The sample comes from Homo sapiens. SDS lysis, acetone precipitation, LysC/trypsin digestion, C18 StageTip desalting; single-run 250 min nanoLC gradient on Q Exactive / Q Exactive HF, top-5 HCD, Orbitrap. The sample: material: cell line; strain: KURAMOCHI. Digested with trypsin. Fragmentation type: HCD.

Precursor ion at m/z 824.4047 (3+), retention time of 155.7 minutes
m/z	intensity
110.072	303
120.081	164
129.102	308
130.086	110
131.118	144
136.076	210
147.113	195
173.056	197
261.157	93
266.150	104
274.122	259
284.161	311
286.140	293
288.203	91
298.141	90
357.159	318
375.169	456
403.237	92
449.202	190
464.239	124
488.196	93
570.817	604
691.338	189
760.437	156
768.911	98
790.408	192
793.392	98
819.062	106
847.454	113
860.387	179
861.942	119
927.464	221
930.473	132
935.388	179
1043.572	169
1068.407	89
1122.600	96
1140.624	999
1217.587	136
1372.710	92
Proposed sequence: [Carbamyl]-EIYYHGEPISVNVHVTNNTNK (confidence 0.99)
Bond coverage: 11 of 20
Source protein: Beta-arrestin-1 (ARRB1, P49407)
Organism: Homo sapiens
Precursor neutral mass: 2470.192 Da
Annotated peaks:
147.113: y1
261.157: y2
691.338: y6
790.408: y7
927.464: y8
464.239: y8^2+
768.911: y14^2+
861.942: y16^2+
930.473: y17^2+
173.056: b1
286.140: b2
449.202: b3
375.169: b5^2+
935.388: b7
129.102: y1-H2O
130.086: y1-NH3
110.072: immonium H
136.076: immonium Y